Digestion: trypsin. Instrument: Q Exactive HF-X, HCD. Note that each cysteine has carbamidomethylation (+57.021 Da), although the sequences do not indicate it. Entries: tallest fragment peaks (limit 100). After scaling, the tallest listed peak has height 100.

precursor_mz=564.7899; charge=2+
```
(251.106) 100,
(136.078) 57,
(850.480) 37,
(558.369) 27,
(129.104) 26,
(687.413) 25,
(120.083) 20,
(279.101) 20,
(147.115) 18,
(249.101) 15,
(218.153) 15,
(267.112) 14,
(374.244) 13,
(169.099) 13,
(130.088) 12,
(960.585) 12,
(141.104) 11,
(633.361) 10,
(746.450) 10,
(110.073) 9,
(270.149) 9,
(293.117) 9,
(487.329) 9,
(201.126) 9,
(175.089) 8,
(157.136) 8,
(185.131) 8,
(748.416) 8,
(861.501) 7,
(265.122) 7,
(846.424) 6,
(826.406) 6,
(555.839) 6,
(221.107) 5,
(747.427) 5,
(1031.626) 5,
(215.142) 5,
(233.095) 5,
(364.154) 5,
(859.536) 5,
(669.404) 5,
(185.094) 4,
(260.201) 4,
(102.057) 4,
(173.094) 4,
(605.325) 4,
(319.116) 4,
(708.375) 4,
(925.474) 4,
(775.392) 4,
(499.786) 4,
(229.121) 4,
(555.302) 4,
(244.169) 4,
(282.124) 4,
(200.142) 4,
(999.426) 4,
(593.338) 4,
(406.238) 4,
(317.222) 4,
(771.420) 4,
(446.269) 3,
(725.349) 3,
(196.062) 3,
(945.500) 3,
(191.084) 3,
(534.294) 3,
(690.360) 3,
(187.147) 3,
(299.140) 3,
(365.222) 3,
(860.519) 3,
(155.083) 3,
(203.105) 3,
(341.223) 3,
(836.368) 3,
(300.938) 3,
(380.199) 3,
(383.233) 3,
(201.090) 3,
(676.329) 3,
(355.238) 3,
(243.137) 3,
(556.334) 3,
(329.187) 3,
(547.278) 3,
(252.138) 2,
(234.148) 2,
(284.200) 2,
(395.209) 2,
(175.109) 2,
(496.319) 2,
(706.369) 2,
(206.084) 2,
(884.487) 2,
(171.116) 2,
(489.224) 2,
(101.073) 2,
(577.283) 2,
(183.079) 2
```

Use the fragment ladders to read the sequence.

The neutral mass calculated from the precursor m/z 564.7899 and charge 2+ is 1127.565 Da.

y fragments, read from the C-terminus, starting with one water and one proton (19.018):
y1 147.115: +128.097 = K
y2 218.153: +71.038 = A
y3 317.222: +99.069 = V
y4 374.244: +57.022 = G
y5 487.329: +113.085 = L/I
y6 558.369: +71.040 = A
y7 687.413: +129.044 = E
y8 850.480: +163.067 = Y
Subtract the last y ion from the whole peptide (MH+): 278.09 = a gap that could be D + Y, or F + M, or M + M(+15.99)

The steps fix {278.09}YEALGVAK, where a mass stands for residues that they leave open. Any L could be I.

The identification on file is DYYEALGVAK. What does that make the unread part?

Gap 278.09 -> DY (278.090)
The peptide's calculated mass is 1127.550 Da.

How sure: 99%
Interpreted peaks: 251.106 [a2+], 136.078 [Imm-Y], 850.480 [y8+], 558.369 [y6+], 129.104 [y1-H2O+], 687.413 [y7+], 279.101 [b2+], 147.115 [y1+], 218.153 [y2+], 374.244 [y4+], 130.088 [y1-NH3+], 293.117 [YE internal], 487.329 [y5+], 201.126 [y2-NH3+], 157.136 [AL-CO internal], 185.131 [AL internal], 265.122 [YE-CO internal], 364.154 [YEA internal], 669.404 [y7-H2O+], 102.057 [Imm-E], 173.094 [EA-CO internal], 244.169 [y5++], 200.142 [y2-H2O+], 317.222 [y3+], 341.223 [ALGV internal], 201.090 [EA internal], 171.116 [LG internal], 183.079 [EA-H2O internal]